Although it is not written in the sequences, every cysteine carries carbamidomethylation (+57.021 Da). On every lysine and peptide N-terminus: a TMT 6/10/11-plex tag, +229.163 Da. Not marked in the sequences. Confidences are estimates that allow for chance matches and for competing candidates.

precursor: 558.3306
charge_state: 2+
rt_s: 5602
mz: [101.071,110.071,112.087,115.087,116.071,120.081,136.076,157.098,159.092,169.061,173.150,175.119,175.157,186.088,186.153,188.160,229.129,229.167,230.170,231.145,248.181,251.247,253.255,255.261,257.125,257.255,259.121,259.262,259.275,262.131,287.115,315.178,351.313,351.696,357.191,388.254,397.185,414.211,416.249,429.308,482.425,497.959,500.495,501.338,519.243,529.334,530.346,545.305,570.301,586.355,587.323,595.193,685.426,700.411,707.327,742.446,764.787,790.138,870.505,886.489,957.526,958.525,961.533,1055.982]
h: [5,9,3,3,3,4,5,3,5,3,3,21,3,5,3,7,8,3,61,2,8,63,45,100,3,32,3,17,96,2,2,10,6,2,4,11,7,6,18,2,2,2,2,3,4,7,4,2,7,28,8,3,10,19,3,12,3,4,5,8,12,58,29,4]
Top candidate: WIGVGQAR
Confidence: near certain
Close rivals: n/a
Modifications: only the fixed ones | Theoretical neutral mass: 1114.6450 Da | Mass error: +1.5 ppm | Share of listed intensity explained: 29% | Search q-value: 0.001 | Species: Mytilus galloprovincialis | Stretches of unproven order: none
Labelled peaks: 101.07 (Imm-Q), 112.09 (Imm-R-NH3), 159.09 (Imm-W), 175.12 (y1), 229.13 (y2-NH3), 230.17 (intact tag), 257.13 (internal-GQA), 357.19 (y3-NH3), 388.25 (a1), 414.21 (y4-NH3), 416.25 (b1), 501.34 (a2), 529.33 (b2), 570.30 (y6-NH3), 586.36 (b3), 587.32 (y6), 685.43 (b4), 700.41 (y7), 742.45 (b5), 870.51 (b6)

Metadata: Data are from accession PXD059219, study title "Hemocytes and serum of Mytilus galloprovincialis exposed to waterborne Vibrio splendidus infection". The sample was obtained from Mytilus galloprovincialis. Sample conditions: run type: fraction series; material: hemocytes; tmt mix: 5 control and 5 Vibrio splendidus infected pools; fraction: high pH fraction 8. Enzyme: trypsin. Measured on LTQ Orbitrap Elite.